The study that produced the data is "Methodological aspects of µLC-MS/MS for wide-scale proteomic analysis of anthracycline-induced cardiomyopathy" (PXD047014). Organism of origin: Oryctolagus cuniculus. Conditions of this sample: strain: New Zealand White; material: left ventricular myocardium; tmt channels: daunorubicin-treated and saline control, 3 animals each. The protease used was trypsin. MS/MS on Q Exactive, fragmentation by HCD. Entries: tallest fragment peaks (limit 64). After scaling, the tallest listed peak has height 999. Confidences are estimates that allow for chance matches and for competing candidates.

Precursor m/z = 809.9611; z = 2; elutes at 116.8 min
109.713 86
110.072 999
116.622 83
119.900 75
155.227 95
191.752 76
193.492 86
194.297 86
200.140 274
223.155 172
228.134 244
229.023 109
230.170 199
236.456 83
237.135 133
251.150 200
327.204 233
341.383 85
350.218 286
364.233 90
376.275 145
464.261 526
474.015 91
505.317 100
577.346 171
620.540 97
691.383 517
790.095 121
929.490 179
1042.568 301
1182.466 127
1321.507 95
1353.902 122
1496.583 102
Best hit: NLVHIITHGEEK(tmt)
Estimated confidence: 0.99
Calculated monoisotopic mass: 1617.9041 Da
Mass error: +2.2 ppm
Share of listed intensity explained: 75%
Backbone bonds with an ion: 8 of 11
From protein: Myosin regulatory light chain 2, ventricular/cardiac muscle isoform (MYL2, Q7M2V4)
Location: 154-165
Taxon: Oryctolagus cuniculus
Neutral mass: 1617.908 Da
Residues whose order the peaks leave open: N1-L2, T7-H8, G9-E10
Fragment ions: y1 (376.275) | y2 (505.317) | y4 (691.383) | y6 (929.490) | y7 (1042.568) | b2 (228.134) | b3 (327.204) | b4 (464.261) | b5 (577.346) | a2 (200.140) | internal HI-CO (223.155) | internal VH (237.135) | internal HI (251.150) | internal LVH (350.218) | internal HII (364.233) | imm H (110.072) | tag ion (230.170)